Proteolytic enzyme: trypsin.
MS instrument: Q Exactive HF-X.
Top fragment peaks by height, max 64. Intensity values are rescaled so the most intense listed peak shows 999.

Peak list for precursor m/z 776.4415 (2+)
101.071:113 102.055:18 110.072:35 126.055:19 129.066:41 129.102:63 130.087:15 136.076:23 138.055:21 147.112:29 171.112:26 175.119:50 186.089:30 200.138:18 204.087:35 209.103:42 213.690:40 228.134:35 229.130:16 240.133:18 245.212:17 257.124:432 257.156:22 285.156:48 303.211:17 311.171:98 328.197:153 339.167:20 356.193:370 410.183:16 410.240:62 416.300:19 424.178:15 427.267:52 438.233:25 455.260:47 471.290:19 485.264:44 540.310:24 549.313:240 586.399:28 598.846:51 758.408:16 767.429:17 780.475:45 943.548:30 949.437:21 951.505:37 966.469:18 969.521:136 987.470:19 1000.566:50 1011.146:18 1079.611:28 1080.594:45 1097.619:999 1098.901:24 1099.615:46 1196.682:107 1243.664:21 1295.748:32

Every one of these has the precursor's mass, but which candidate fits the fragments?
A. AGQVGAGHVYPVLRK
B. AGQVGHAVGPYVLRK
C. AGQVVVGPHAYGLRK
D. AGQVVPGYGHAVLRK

Option D.

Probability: 0.99
Assignments:
101.071  a2
110.072  imm H
129.066  b2
129.102  y1-H2O
130.087  y1-NH3
136.076  imm Y
147.112  y1
171.112  int. AV
186.089  int. GQ
200.138  int. QV-CO
209.103  int. HA
228.134  int. QV
229.130  a3
257.124  b3
285.156  int. GQV
303.211  y2
328.197  a4
339.167  b4-NH3
356.193  b4
416.300  y3
427.267  a5
438.233  b5-NH3
455.260  b5
549.313  y10++
586.399  y5
598.846  y11++
767.429  precursor-H2O++
780.475  y7
943.548  y8
949.437  b10-NH3
966.469  b10
1000.566  y9
1080.594  y10-NH3
1097.619  y10
1196.682  y11
1295.748  y12